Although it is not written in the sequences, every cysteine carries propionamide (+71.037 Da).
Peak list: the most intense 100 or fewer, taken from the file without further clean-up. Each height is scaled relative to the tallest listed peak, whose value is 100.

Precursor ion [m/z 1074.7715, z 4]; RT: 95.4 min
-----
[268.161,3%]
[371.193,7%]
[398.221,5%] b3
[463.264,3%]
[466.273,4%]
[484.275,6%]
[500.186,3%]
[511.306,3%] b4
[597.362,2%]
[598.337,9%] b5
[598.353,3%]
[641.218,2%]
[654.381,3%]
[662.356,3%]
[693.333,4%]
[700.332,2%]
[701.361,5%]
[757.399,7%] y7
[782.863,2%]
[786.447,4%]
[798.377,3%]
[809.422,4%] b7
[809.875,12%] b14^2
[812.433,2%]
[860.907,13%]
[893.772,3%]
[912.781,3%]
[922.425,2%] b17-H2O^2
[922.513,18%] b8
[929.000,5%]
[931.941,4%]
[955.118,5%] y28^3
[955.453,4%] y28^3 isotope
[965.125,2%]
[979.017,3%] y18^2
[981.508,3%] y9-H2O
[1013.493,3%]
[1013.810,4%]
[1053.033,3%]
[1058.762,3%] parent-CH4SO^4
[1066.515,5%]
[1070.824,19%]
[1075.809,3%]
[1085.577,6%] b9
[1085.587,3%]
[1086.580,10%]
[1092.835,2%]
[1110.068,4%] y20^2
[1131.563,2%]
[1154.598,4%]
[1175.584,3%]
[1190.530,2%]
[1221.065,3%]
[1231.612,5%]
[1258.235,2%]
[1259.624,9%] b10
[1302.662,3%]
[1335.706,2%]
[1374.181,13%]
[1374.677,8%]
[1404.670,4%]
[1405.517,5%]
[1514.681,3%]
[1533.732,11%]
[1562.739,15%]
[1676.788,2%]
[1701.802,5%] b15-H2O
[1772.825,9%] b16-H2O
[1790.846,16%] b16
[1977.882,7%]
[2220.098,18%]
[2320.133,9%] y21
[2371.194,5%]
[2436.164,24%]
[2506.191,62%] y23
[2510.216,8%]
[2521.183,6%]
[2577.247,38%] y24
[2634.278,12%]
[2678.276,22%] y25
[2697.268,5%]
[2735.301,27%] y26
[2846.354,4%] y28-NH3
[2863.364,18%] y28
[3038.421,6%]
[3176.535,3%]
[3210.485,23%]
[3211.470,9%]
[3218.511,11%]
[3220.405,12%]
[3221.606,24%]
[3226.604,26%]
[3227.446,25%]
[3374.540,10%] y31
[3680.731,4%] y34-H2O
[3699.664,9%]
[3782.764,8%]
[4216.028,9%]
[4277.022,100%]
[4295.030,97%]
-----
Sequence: IHFISPNIYCCGAGTAADTDM[Oxidation]TTQLISSNLELHSLSTGR
Conf.: 90%
Modifications: oxidation on M21; Mass error: +6.3 ppm; Explained intensity: 32%; Bonds covered: 16 of 38; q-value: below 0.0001; Protein's organism: Homo sapiens; Order not fixed by the main ion series: I1-F3, P6-N7, G12-A13, A17-D18, D20-M21, T22-L32, H33-R39

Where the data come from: The sample was taken from Homo sapiens. Sample details: material: cerebral cortex; clinical group: Alzheimer disease; extract: sarkosyl-insoluble fraction. Proteins were cut into peptides with trypsin. The data come from timsTOF Pro.